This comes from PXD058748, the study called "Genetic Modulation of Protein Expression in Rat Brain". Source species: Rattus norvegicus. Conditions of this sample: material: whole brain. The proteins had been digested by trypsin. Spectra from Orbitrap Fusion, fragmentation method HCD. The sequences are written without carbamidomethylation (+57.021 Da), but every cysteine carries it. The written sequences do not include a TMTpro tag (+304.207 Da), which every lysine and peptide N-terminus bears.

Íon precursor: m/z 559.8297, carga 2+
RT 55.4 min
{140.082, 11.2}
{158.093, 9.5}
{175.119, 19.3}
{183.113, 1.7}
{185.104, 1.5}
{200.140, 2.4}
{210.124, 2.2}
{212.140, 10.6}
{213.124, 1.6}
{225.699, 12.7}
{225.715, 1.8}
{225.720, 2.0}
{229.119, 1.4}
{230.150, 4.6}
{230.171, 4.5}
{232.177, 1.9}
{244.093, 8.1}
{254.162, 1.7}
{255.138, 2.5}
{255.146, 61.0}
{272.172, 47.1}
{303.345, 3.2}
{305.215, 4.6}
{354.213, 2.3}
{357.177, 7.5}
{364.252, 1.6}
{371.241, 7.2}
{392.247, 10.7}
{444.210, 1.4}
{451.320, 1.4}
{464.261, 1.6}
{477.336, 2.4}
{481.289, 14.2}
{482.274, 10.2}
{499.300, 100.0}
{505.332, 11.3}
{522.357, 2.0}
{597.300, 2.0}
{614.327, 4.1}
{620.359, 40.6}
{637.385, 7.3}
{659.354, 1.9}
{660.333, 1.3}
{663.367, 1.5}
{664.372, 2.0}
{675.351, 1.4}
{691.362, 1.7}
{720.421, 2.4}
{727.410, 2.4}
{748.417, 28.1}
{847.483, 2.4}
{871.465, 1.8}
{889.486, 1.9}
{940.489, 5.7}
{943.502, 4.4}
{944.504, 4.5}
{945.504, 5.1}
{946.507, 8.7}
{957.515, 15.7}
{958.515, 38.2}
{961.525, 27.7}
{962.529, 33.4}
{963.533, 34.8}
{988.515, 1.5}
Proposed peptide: SLDLNPR
Chance of being right: 0.90
Molecular formula: C42[13C]7H84N12[15N]2O15; Monoisotopic mass: 1117.6416 Da; Intensity explained: 51%; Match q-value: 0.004; Taxon: Rattus norvegicus; Measured neutral mass: 1117.645 Da; Residues the ladder does not order: L4-N5
Peak labels:
y1-NH3+ 158.093
y1+ 175.119
int(LD) 229.119
y2-H2O+ 254.162
y2-NH3+ 255.146
y2+ 272.172
whole tag 305.215
a1+ 364.252
b1+ 392.247
a2+ 477.336
y4-H2O+ 481.289
y4-NH3+ 482.274
y4+ 499.300
b2+ 505.332
y5-NH3+ 597.300
y5+ 614.327
b3+ 620.359
y6+ 727.410
b5+ 847.483